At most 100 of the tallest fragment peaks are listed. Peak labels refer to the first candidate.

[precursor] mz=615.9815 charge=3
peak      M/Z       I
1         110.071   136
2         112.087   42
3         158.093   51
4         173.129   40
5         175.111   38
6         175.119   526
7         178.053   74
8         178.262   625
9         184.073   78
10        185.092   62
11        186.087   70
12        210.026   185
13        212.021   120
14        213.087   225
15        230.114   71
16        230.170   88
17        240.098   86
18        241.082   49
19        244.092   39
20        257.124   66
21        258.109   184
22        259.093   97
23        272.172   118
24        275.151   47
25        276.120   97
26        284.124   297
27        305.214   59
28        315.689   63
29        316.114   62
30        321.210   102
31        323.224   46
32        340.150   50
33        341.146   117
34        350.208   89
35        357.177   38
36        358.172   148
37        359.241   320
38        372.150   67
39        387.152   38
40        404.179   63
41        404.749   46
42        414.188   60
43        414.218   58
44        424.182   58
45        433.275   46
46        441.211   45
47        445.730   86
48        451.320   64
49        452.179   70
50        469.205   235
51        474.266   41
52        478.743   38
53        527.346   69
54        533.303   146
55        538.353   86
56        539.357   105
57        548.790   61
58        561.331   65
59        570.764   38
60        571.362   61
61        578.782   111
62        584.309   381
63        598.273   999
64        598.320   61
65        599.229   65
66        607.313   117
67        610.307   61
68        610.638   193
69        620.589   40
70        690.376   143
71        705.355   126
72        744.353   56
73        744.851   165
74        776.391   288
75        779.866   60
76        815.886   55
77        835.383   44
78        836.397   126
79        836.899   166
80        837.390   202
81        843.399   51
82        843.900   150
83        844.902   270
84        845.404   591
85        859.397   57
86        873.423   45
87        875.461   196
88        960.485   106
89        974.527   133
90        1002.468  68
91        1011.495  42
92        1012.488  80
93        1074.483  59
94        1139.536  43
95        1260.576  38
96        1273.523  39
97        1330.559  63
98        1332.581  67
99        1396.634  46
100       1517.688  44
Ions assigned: 175.12 y1; 359.24 y3; 690.38 b3; 110.07 imm(H); 578.78 y9++; 445.73 y7++; 1002.47 y8-NH3; 561.33 b2; 315.69 y5++; 610.31 parent-NH3+++; 779.87 b10++; 305.21 intact tag; 414.22 b4++; 744.35 b9++; 158.09 y1-NH3; 1396.63 y11-NH3; 433.28 b1; 873.42 y7-NH3; 1139.54 y9-NH3; 112.09 imm(R-NH3); 474.27 y4; 478.74 b5++
Sequences that fit:
1) [+304.2071]-QQEHEMERDAIR (99%)
Elemental formula: C69[13C]7H125N23[15N]2O26S
Precursor error: +5.6 ppm
Matched intensity: 18%
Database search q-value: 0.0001
Organism: Mus musculus
Measured neutral mass: 1844.923 Da
Stretches of unproven order: M6-E7

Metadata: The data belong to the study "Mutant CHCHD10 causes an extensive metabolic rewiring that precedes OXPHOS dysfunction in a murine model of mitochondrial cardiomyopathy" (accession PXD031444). Source organism: Mus musculus. Sample details: material: heart. The digestion used trypsin. For these measurements the instrument was Orbitrap Fusion Lumos and fragmentation was done by HCD.